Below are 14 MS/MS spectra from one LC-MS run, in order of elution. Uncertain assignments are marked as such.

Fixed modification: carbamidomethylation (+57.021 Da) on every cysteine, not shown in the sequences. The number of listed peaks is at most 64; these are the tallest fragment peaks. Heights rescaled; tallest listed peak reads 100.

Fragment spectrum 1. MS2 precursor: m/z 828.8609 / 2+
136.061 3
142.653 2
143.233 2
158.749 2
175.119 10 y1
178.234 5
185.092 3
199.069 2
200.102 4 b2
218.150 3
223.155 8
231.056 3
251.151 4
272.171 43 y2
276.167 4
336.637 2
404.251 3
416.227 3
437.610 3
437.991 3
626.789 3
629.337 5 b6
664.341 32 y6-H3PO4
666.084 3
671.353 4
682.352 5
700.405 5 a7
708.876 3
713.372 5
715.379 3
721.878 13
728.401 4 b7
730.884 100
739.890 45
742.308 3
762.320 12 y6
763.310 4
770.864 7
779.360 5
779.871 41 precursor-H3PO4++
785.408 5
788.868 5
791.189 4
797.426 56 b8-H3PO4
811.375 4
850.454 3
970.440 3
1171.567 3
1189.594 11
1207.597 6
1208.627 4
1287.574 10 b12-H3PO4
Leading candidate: AQTTARVS[+79.9663]PPES[+79.9663]PR
Match confidence: 90%

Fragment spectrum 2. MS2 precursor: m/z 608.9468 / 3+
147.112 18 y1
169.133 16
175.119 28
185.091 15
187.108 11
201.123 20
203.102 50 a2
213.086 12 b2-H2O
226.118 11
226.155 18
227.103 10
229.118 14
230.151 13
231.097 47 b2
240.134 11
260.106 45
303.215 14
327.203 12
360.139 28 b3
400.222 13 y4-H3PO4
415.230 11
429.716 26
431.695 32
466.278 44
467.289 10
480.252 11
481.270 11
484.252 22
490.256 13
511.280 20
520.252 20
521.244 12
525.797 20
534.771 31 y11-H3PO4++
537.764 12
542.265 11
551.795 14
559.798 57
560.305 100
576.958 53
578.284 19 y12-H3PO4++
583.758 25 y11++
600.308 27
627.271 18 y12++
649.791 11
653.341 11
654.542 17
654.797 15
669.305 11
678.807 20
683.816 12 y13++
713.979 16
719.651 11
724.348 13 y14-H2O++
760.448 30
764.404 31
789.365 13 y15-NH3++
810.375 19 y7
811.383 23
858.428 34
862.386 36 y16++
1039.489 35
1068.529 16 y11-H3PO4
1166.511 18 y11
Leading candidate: TEEVLSPDGSPSKS[+79.9663]PSK
Match confidence: 55%
Close rivals: TEEVLSPDGSPSKSPS[+79.9663]K, 40%
The doubt is over which residue is modified.

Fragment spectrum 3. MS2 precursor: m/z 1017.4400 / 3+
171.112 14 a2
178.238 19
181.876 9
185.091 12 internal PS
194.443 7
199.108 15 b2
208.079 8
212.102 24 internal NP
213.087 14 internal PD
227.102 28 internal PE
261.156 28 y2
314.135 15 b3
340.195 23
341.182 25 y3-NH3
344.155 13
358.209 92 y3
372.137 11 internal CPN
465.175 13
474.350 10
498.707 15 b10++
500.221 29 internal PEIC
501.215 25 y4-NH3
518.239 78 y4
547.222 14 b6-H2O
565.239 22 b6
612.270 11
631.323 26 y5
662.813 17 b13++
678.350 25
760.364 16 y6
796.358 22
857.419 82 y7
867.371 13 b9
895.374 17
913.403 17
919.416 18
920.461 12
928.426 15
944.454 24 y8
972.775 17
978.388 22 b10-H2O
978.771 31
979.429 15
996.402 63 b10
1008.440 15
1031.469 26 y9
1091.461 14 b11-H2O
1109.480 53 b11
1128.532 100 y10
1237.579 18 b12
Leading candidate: TPDGGHSSQEIKSETSS[+79.9663]NPSSPEICPNK
Match confidence: 40%
Close rivals: TPDGGHSSQEIKSETS[+79.9663]SNPSSPEICPNK, 30%; TPDGGHSSQEIKSET[+79.9663]SSNPSSPEICPNK, 15%; TPDGGHSSQEIKS[+79.9663]ETSSNPSSPEICPNK, 10%
The doubt is over which residue is modified.

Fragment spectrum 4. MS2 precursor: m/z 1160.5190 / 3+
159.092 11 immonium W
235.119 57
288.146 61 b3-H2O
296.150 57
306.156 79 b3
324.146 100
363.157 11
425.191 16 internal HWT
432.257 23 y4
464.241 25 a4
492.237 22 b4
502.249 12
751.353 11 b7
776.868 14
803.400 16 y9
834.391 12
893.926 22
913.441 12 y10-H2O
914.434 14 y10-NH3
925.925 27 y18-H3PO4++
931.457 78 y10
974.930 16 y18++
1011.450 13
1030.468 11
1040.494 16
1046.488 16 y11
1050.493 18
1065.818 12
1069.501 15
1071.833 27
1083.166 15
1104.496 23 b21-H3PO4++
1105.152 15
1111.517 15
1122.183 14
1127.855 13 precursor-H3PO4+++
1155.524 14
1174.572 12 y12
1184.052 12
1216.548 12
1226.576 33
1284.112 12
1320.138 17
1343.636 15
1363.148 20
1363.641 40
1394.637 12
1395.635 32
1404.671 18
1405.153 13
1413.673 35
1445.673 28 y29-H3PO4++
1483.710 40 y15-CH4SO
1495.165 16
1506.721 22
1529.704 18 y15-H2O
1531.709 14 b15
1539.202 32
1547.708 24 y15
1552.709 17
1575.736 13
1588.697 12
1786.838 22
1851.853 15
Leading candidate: APHWTSASLTEAAAHPHS[+79.9663]PEM[+15.9949]KDQGGAGEGLSR
Match confidence: 90%

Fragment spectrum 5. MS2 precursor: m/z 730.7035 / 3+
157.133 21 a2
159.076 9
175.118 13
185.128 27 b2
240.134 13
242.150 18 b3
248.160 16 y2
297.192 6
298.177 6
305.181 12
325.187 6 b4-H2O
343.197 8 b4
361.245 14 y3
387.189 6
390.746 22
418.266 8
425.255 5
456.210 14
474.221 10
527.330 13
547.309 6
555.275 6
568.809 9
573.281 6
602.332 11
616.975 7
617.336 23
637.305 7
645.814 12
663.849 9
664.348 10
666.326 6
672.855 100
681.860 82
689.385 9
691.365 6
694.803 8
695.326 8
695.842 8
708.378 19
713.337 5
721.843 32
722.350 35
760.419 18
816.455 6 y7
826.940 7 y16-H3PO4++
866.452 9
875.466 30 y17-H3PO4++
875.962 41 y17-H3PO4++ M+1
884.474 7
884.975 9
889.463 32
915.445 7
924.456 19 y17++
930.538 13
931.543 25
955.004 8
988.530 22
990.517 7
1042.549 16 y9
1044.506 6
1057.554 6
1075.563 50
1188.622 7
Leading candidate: IAGTPGTGGRLS[+79.9663]PENNQVLTK
Match confidence: 80%
Close rivals: IAGTPGT[+79.9663]GGRLSPENNQVLTK, 5%
The doubt is over which residue is modified.

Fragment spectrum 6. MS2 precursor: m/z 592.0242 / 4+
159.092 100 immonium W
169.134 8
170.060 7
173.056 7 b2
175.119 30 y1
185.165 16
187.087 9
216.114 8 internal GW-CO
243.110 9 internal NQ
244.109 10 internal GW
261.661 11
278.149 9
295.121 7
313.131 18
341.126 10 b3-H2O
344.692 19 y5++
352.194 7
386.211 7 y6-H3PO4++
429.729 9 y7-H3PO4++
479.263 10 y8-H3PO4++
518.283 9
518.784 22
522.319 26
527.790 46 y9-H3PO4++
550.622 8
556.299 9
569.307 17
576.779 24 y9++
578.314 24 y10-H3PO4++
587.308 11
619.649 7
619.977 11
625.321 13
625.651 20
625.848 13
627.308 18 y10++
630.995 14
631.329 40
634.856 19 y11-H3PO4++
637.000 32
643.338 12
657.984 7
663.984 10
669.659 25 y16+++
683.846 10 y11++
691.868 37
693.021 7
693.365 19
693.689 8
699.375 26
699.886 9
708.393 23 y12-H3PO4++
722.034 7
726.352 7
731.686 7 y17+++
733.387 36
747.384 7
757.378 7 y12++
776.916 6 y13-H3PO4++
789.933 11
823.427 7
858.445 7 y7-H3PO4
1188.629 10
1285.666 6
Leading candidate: DGWNQNHFITPVST[+79.9663]LERDR
Match confidence: 65%
Close rivals: DGWNQNHFITPVS[+79.9663]TLERDR, 30%
The doubt is over which residue is modified.

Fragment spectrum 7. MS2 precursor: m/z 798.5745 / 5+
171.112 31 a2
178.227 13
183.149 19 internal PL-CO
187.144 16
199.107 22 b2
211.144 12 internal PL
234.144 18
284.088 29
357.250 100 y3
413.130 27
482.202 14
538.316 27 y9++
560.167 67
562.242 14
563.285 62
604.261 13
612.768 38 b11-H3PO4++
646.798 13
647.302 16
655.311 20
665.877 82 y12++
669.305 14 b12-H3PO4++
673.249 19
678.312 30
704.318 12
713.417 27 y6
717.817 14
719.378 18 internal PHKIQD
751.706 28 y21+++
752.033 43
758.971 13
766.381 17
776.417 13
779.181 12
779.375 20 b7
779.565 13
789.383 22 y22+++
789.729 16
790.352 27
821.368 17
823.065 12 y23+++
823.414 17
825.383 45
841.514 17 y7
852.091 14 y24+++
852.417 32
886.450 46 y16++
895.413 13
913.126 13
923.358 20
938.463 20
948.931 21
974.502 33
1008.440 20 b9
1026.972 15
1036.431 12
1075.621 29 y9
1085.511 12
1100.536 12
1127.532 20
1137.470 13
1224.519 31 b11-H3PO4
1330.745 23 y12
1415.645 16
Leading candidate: TPSELHNDNFS[+79.9663]LSTIAEGSHPNDDPSAPHKIQDPLK
Match confidence: 60%
Close rivals: TPS[+79.9663]ELHNDNFSLSTIAEGSHPNDDPSAPHKIQDPLK, 10%; TPSELHNDNFSLSTIAEGS[+79.9663]HPNDDPSAPHKIQDPLK, 5%; T[+79.9663]PSELHNDNFSLSTIAEGSHPNDDPSAPHKIQDPLK, 5%
The doubt is over which residue is modified.

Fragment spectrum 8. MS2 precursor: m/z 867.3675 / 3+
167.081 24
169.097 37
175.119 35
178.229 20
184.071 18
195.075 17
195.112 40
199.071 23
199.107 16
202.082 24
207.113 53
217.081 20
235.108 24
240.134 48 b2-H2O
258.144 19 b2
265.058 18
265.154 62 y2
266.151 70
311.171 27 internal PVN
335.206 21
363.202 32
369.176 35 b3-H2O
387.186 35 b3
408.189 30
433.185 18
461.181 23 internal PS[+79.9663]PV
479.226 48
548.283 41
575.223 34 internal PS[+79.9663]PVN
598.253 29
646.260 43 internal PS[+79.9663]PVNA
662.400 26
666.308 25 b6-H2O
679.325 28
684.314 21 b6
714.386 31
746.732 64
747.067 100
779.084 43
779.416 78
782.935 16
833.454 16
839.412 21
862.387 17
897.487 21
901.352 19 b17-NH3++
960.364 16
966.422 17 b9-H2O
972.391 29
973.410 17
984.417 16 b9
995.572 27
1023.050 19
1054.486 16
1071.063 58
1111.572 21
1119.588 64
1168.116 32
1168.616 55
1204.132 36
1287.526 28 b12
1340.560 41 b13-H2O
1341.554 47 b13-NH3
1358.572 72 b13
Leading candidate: EKEPAEGNESSEAPS[+79.9663]PVNAMNSFV
Match confidence: 80%
Close rivals: EKEPAEGNESSEAPSPVNAMNS[+79.9663]FV, 5%
The doubt is over which residue is modified.

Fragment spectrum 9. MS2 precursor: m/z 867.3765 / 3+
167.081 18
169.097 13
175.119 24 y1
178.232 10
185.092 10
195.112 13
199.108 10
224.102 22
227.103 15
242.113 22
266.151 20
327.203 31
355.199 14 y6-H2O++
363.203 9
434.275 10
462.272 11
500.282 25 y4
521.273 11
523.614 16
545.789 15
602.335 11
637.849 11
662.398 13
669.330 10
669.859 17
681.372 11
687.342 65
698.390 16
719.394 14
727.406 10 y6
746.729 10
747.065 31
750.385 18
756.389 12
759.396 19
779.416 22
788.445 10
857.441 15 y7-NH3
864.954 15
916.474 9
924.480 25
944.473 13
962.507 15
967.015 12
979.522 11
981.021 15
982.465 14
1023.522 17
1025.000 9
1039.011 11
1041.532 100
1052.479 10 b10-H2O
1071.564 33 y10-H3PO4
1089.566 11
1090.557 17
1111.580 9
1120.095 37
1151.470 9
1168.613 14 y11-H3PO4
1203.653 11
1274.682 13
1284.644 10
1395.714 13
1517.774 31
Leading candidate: VVTTHSSGWDPS[+79.9663]PGAS[+79.9663]FQVPEVR
Match confidence: 10%
Close rivals: VVTTHS[+79.9663]SGWDPSPGAS[+79.9663]FQVPEVR, 10%; VVTTHSS[+79.9663]GWDPSPGAS[+79.9663]FQVPEVR, 10%; VVTTHS[+79.9663]SGWDPS[+79.9663]PGASFQVPEVR, 5%
The doubt is over which residue is modified.

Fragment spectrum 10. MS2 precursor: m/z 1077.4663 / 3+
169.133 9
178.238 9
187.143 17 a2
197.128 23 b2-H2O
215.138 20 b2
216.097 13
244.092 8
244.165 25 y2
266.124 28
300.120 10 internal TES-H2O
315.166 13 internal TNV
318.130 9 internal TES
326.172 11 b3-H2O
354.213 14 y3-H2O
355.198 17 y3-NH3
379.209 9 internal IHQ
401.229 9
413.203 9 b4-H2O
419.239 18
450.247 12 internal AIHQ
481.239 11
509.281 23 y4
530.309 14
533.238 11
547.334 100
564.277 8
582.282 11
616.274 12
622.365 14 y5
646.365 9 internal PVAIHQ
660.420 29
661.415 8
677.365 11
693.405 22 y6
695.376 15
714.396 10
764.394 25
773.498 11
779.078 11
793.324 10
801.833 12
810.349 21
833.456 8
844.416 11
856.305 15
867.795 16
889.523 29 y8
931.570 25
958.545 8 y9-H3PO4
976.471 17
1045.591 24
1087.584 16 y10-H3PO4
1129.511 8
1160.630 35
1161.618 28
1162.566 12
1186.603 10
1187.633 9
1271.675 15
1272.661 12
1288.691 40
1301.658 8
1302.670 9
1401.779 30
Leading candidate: LTESMTNVLEGDS[+79.9663]MDQDVES[+79.9663]PVAIHQPK
Match confidence: 50%
Close rivals: LTES[+79.9663]MTNVLEGDSMDQDVES[+79.9663]PVAIHQPK, 20%; LTESMT[+79.9663]NVLEGDSMDQDVES[+79.9663]PVAIHQPK, 15%
The doubt is over which residue is modified.

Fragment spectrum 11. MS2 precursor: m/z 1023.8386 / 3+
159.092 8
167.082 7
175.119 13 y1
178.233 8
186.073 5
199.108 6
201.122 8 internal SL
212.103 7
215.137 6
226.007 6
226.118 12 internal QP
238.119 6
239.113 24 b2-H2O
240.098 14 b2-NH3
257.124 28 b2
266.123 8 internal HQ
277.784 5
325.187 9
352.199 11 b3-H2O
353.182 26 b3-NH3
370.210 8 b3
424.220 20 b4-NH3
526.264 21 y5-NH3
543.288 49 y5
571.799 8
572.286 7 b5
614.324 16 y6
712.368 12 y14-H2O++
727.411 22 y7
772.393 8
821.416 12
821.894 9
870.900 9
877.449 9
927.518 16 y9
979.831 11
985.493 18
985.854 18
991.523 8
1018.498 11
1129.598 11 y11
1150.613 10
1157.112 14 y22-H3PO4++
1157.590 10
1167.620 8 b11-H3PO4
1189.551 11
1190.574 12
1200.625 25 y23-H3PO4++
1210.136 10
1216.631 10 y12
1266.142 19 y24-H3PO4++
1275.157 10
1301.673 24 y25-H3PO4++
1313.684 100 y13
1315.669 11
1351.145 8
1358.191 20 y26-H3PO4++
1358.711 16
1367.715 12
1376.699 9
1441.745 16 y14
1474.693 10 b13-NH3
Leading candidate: QQIAMSAIVRS[+79.9663]PEHQPSAMSLLAPPSSR
Match confidence: 95%

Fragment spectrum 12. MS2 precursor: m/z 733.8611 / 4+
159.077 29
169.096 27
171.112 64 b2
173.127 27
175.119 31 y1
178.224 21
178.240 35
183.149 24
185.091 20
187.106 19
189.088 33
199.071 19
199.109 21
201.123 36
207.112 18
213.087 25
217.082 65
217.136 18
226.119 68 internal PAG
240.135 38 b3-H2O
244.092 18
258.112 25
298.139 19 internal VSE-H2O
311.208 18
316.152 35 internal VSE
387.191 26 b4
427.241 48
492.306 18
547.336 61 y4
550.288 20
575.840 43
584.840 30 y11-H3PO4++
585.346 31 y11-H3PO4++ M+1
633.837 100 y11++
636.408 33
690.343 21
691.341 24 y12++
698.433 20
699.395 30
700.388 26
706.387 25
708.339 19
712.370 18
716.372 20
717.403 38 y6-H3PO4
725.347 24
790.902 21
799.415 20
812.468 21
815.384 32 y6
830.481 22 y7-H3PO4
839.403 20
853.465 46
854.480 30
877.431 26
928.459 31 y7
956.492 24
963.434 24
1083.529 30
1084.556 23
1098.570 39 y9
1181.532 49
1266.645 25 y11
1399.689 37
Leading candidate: AVSEVS[+79.9663]INRSLDSLDPAGLLTS[+79.9663]PKFR
Match confidence: 30%
Close rivals: AVSEVSINRS[+79.9663]LDSLDPAGLLTS[+79.9663]PKFR, 20%; AVSEVSINRSLDS[+79.9663]LDPAGLLTS[+79.9663]PKFR, 20%; AVS[+79.9663]EVSINRSLDSLDPAGLLTS[+79.9663]PKFR, 10%
The doubt is over which residue is modified.

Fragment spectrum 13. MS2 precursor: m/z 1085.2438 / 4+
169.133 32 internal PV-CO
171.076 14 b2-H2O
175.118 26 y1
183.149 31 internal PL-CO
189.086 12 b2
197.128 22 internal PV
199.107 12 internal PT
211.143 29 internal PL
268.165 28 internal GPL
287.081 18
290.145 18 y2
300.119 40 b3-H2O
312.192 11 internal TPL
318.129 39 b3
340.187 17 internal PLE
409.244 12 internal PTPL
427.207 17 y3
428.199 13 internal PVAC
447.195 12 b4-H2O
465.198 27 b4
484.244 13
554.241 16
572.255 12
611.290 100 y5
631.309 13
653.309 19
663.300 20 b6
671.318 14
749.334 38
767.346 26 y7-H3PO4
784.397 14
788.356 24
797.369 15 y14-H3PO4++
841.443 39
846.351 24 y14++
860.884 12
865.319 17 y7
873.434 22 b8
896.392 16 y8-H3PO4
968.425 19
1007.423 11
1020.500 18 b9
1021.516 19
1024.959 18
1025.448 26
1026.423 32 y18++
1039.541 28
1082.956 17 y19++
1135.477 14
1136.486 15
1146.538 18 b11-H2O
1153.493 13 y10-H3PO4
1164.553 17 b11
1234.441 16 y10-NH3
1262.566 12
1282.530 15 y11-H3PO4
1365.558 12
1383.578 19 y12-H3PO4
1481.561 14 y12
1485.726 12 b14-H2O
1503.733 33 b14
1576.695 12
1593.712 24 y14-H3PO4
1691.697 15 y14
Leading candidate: TSEFPTPLFSGPLEPVACGSVISEGSPLTEQEESS[+79.9663]PSHDR
Match confidence: 80%
Close rivals: TSEFPTPLFSGPLEPVACGSVISEGSPLTEQEES[+79.9663]SPSHDR, 15%
The doubt is over which residue is modified.

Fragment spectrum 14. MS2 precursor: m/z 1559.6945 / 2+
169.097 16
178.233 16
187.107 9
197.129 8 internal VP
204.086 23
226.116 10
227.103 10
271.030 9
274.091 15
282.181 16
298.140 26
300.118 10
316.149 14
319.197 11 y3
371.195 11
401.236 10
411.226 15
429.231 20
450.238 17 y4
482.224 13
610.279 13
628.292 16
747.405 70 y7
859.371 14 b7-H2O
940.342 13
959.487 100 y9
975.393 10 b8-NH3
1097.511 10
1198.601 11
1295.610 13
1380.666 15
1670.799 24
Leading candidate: WNSNDFIDAFAS[+79.9663]PTEVEGVPDPTVMATK
Match confidence: 40%
Close rivals: WNSNDFIDAFASPT[+79.9663]EVEGVPDPTVMATK, 10%; WNS[+79.9663]NDFIDAFASPTEVEGVPDPTVMATK, 10%
The doubt is over which residue is modified.

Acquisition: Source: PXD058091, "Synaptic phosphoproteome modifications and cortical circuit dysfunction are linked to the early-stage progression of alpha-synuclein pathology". The biological material was derived from Mus musculus. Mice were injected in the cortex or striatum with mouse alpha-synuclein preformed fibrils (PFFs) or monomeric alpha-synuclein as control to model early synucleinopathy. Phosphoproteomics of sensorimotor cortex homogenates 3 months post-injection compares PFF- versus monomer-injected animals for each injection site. Cortex homogenized in ammonium bicarbonate with inhibitors, acetone precipitated, reduced/alkylated (iodoethanol), barocycler trypsin digestion, C18 desalting, PolyMAC phosphopeptide enrichment; nanoLC C18 160-min gradient, Orbitrap Fusion Lumos DDA HCD. Recorded for this sample: strain: C57; material: sensorimotor cortex homogenate; treatment: alpha-synuclein preformed fibrils; time: 3 months post-injection; extract: phosphopeptide enrichment (PolyMAC). Digestion enzyme: trypsin. MS2 spectra: HCD, acquired on Orbitrap Fusion Lumos.